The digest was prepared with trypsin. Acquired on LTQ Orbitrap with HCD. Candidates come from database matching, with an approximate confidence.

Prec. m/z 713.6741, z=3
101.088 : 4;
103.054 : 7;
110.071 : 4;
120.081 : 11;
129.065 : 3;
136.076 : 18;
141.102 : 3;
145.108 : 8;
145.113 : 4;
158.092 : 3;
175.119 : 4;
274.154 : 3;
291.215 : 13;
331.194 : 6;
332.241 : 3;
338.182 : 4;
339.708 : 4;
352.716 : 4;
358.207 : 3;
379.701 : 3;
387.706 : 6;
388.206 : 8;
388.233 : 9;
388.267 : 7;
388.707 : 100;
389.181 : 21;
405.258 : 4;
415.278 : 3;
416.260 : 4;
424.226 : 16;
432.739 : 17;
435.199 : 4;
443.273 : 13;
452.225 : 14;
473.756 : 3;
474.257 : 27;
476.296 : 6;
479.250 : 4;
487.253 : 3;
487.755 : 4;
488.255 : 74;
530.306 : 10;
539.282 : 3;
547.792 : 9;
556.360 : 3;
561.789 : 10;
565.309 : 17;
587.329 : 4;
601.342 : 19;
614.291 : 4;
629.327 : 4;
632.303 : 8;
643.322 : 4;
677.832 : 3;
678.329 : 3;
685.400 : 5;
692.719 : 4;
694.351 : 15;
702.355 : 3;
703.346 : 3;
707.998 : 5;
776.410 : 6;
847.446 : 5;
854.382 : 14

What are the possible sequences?
[iTRAQ4plex]-EDK[iTRAQ4plex]DAQFYC[Carbamidomethyl]ELNYR, probability 0.99

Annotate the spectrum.
120.081,imm(F)
136.076,imm(Y)
158.092,y(1)-NH3
175.119,y(1)
274.154,b(1)
331.194,b(3)++
338.182,y(2)
379.701,b(4)-H2O++
388.233,int(DK[iTRAQ4plex])
388.707,b(4)++
389.181,b(2)
424.226,b(5)++
435.199,y(3)-NH3
452.225,y(3)
479.250,b(6)-H2O++
488.255,b(6)++
561.789,b(7)++
565.309,y(4)
587.329,int(K[iTRAQ4plex]DAQ)
643.322,b(8)++
694.351,y(5)
707.998,parent-NH3+++
776.410,b(4)
847.446,b(5)
854.382,y(6)

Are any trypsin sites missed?
1: after K3.

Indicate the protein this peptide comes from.
Cell surface glycoprotein MUC18 (MCAM, P43121), residues 215 to 228.

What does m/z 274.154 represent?
m/z 274.154: b(1), the first residue (E), charge 1+.